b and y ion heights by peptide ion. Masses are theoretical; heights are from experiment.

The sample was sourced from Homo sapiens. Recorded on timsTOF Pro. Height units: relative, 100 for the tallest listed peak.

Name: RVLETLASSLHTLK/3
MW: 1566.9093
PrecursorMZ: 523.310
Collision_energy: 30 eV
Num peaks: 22
249.66 49 y4++
256.18 30 b2
260.20 39 y2
306.20 38 y5++
361.24 63 y3
369.26 24 b3
393.23 74 y7++
428.75 56 y8++
485.29 31 y9++
498.30 65 y4
599.35 94 b5
600.34 20 y11++
604.34 38 b11++
611.39 44 y5
698.42 50 y6
711.41 14 b13++
712.44 63 b6
783.47 49 b7
785.45 100 y7
856.49 32 y8
957.54 22 b9
1070.62 22 y10

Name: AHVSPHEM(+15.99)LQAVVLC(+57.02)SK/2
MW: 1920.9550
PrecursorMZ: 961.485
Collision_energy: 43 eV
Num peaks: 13
209.10 72 b2
234.14 62 y2
308.17 100 b3
394.18 43 y3
395.20 37 b4
492.26 26 b5
507.26 72 y4
606.33 39 y5
629.32 43 b6
705.40 58 y6
758.36 22 b7
776.43 56 y7
1217.57 12 b11

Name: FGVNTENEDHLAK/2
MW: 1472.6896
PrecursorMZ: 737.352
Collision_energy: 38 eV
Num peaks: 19
205.10 46 b2
304.17 73 b3
331.23 40 y3
418.21 75 b4
468.29 100 y4
519.26 53 b5
583.32 71 y5
648.30 7 b6
712.36 47 y6
826.41 48 y7
891.38 53 b8
955.45 43 y8
1056.50 86 y9
1143.47 47 b10
1170.54 47 y10
1256.55 26 b11
1269.61 23 y11
1326.63 21 y12
1327.59 36 b12

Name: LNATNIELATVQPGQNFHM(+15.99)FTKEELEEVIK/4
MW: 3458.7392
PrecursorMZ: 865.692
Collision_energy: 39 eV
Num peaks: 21
228.13 45 b2
299.17 39 b3
359.27 46 y3
400.22 57 b4
488.31 48 y4
514.26 42 b5
609.33 41 y10++
627.35 69 b6
756.39 64 y12++
756.39 23 b7
824.92 57 y13++
869.47 8 b8
898.45 64 y14++
940.51 37 b9
955.47 22 y15++
1041.56 8 b10
1048.52 100 b19++
1096.54 60 y18++
1160.57 53 y19++
1260.63 39 y21++
1296.14 56 y22++

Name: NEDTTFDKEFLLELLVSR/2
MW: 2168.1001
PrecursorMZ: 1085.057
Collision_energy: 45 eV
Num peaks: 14
460.17 89 b4
474.30 52 y4
561.22 62 b5
587.39 89 y5
708.28 97 b6
716.43 46 y6
823.31 93 b7
829.51 100 y7
942.60 82 y8
1080.45 16 b9
1218.71 41 y10
1227.52 21 b10
1340.60 67 b11
1346.80 59 y11